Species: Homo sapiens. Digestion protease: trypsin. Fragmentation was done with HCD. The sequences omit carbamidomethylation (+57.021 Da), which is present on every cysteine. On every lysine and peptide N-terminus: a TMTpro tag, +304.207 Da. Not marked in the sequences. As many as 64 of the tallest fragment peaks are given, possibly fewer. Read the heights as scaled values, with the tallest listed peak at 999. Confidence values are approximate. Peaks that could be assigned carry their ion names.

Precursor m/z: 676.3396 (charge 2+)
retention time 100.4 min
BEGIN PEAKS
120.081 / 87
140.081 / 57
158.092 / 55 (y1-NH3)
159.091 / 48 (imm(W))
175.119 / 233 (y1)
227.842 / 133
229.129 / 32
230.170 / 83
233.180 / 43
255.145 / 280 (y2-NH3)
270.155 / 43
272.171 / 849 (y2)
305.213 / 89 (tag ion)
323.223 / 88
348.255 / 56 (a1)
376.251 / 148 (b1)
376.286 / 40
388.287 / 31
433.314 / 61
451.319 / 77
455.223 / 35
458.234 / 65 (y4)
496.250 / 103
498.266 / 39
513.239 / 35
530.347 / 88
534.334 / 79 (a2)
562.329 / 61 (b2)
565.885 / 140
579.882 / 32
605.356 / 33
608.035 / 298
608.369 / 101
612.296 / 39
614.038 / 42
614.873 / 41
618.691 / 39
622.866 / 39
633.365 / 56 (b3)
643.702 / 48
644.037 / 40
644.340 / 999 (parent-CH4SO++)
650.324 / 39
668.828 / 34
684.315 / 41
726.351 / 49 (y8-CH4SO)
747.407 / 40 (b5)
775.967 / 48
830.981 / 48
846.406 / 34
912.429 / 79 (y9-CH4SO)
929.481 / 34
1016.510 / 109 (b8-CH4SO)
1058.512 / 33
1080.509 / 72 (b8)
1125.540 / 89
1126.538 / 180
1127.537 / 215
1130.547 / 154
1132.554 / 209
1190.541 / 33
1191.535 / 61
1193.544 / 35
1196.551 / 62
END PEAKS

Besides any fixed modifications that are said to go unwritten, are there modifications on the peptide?
Yes. Modification entry: oxidation on M6.

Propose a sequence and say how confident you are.
AWAGGM(ox)GEPR (very strong)